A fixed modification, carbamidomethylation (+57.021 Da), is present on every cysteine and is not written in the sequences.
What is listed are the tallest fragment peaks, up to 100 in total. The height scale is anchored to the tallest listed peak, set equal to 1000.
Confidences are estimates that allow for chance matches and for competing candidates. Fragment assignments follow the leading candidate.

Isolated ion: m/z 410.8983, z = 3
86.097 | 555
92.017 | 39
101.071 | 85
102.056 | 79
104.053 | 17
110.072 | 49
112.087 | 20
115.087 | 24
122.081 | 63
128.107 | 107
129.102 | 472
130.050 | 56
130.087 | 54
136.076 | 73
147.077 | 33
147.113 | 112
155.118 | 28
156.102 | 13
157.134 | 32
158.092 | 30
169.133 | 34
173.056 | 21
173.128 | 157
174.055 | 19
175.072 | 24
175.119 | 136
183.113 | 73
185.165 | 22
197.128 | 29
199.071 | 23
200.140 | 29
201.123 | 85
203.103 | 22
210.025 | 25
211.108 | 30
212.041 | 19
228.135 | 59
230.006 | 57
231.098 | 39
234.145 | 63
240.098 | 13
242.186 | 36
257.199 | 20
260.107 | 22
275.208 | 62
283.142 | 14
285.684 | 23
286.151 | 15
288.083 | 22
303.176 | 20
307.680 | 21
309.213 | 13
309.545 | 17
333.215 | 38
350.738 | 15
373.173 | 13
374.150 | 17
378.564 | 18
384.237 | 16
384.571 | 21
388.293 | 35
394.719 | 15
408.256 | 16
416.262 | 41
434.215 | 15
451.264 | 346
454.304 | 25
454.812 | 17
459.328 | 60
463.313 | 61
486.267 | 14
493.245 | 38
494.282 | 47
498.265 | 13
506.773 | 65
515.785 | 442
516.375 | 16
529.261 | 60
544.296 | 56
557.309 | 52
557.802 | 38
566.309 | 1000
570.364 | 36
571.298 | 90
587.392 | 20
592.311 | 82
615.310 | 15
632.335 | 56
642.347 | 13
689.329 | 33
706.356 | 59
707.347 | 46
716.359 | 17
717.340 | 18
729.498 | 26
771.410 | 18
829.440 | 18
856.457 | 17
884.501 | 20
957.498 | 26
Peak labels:
y1+ +R: 175.119
y2+ +Q: 303.176
y3+ +L: 416.262
y5+ +SE: 632.335
y6++ +R: 394.719
y7++ +L: 451.264
y8++ +E: 515.785
y9++ +T: 566.309
b2+ +VT: 201.123
y1-NH3+: 158.092
y2-NH3+: 286.151
y5-NH3+: 615.310
y6-NH3+: 771.410
y7-NH3+: 884.501
y9-H2O++: 557.309
y9-NH3++: 557.802
b2-H2O+: 183.113
a2+: 173.128
internal-TE-CO: 203.103
internal-TE: 231.098
internal-ELRS: 486.267
imm L/I: 86.097
imm Q: 101.071
imm E: 102.056
imm R-NH3: 112.087
Plausible peptides: {"VTELRSELQR": "99%"}
Modified residues: none
Calculated monoisotopic mass: 1229.6728 Da
Intensity explained: 53%
Protein match: Heterogeneous nuclear ribonucleoprotein U-like protein 2 (HNRNPUL2, Q1KMD3)
Location: 8-17
Residues the ladder does not order: S6-E7
Another precursor seems to contribute: LNVCVSK (2+), giving y1+ 147.113, b2+ 228.135, y2+ 234.145, y3+ 333.215, y4+ 493.245, y5+ 592.311, y6+ 706.356

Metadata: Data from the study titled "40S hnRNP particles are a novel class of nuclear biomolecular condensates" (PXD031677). The analysed material came from Homo sapiens. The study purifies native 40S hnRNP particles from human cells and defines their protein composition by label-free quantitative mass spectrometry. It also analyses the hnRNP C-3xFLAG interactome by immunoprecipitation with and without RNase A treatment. Enzyme used for proteolysis: trypsin.